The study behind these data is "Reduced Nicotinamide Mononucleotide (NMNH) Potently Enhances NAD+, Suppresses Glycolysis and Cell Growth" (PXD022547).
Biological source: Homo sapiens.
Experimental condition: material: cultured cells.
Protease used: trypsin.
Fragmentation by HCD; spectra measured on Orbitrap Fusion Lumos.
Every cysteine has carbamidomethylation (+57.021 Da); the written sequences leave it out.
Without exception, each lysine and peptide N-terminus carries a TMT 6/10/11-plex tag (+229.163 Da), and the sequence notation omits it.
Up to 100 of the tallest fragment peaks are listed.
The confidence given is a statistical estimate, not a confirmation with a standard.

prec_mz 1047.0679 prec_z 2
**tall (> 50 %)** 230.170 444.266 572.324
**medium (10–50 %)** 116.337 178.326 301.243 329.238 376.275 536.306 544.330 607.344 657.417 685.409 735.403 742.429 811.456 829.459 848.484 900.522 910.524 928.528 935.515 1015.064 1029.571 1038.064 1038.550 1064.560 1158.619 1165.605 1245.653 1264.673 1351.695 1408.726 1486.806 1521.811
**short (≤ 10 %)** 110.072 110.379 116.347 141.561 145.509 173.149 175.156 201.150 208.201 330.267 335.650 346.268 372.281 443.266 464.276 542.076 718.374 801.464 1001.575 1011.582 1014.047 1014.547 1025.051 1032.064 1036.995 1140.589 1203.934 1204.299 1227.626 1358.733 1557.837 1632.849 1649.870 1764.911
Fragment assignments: 376.275 (y_1 +K); 536.306 (y_2 +C); 607.344 (y_3 +A); 735.403 (y_4 +Q); 848.484 (y_5 +L); 935.515 (y_6 +S); 1064.560 (y_7 +E); 1165.605 (y_8 +T); 1264.673 (y_9 +V); 1351.695 (y_10 +S); 1408.726 (y_11 +G); 1521.811 (y_12 +I); 1649.870 (y_13 +Q); 1764.911 (y_14 +N[+0.9840]); 329.238 (b_1 +V); 444.266 (b_2 +N[+0.9840]); 572.324 (b_3 +Q); 685.409 (b_4 +I); 742.429 (b_5 +G); 829.459 (b_6 +S); 928.528 (b_7 +V); 1029.571 (b_8 +T); 1158.619 (b_9 +E); 1245.653 (b_10 +S); 1358.733 (b_11 +L); 1486.806 (b_12 +Q); 1557.837 (b_13 +A); 718.374 (y_4-NH3); 1632.849 (y_13-NH3); 811.456 (b_6-H2O); 910.524 (b_7-H2O); 301.243 (a_1); 544.330 (a_3); 657.417 (a_4); 801.464 (a_6); 1001.575 (a_8); 1038.064 (p-H2O 2+); 1038.550 (p-NH3 2+); 230.170 (cleaved tag)
Proposed peptide: VN[+0.9840]QIGSVTESLQACK
Confidence in the match: 0.65
Other possibilities: VN[+0.9840]QIGSVTESIQACK (0.35)
The sequence fits with Ile and with Leu.